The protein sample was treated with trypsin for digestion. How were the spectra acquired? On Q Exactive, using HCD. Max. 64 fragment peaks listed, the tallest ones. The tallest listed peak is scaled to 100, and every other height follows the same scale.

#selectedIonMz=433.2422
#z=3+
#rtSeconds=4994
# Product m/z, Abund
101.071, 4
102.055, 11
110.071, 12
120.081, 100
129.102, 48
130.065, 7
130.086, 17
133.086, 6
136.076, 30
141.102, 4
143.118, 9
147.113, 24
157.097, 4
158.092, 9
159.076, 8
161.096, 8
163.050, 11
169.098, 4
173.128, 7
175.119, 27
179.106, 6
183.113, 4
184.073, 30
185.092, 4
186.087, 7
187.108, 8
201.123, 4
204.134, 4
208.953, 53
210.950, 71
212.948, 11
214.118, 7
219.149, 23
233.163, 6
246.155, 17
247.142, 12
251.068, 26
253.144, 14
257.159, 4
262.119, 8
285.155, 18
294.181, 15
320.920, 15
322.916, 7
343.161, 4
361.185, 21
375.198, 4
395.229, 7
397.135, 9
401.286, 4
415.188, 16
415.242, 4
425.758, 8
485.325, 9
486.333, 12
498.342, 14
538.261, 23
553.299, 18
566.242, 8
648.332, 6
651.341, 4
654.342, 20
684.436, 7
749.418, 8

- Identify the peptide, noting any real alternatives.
  FVNAVITGTTFK
Confidence: secure, 99%

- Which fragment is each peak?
  147.113 [y1], 294.181 [y2], 395.229 [y3], 553.299 [y5], 654.342 [y6], 247.142 [b2], 361.185 [b3], 129.102 [y1-H2O], 130.086 [y1-NH3], 749.418 [y7-H2O], 219.149 [a2], 285.155 [int. VNA], 120.081 [immonium F]

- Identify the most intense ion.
  You are looking at immonium F at m/z 120.081, which corresponds to the immonium ion of phenylalanine.

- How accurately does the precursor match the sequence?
  Calc. m/z 433.2432, error -2.3 ppm.

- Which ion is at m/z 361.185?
  Peak m/z 361.185 -> b3: the first 3 residues (FVN), charge 1+.

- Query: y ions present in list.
  y1, y2, y3, y5 and y6.